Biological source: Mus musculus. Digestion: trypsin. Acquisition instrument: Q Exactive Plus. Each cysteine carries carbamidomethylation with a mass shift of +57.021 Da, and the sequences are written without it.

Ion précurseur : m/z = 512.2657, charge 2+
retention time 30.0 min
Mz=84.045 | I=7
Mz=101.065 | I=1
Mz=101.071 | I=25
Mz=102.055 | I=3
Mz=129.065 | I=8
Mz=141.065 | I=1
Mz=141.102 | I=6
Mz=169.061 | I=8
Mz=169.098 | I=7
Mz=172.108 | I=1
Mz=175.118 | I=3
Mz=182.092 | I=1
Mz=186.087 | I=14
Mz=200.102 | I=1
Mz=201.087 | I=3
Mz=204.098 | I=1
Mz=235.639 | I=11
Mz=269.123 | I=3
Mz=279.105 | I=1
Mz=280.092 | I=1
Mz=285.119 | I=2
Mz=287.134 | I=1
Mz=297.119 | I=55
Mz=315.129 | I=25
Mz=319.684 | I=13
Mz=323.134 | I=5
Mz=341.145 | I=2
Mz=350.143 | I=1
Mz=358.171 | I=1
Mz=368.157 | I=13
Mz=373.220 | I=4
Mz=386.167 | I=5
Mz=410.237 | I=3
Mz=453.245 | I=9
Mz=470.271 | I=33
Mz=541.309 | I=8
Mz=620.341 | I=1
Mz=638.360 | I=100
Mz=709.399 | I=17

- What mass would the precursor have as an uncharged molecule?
  Mass (neutral) 1022.517 Da, computed as (m/z − 1.00728) × 2.

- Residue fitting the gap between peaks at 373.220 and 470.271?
  With a residue mass of 97.053, proline (P) matches the gap of 97.051.

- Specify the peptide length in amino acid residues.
  Residue count: 10.

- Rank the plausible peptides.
  EGQAPAPPTR
ID confidence: almost certain

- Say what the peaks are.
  {"y6": 638.360, "b3-H2O": 297.119, "y4": 470.271, "immonium Q": 101.071, "b3": 315.129, "y7": 709.399, "GQ internal": 186.087, "y6++": 319.684, "b4-H2O": 368.157, "y4-NH3": 453.245, "b2-H2O": 169.061, "y5": 541.309, "AP internal": 169.098, "immonium E-H2O": 84.045, "AP-CO internal": 141.102, "b4": 386.167, "y3": 373.220, "a1": 102.055, "y1": 175.118, "QA internal": 200.102, "a3": 287.134, "a4": 358.171, "QA-CO internal": 172.108}

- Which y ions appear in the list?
  y1, y3, y4, y5, y6 and y7.

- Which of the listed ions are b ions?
  b3 and b4.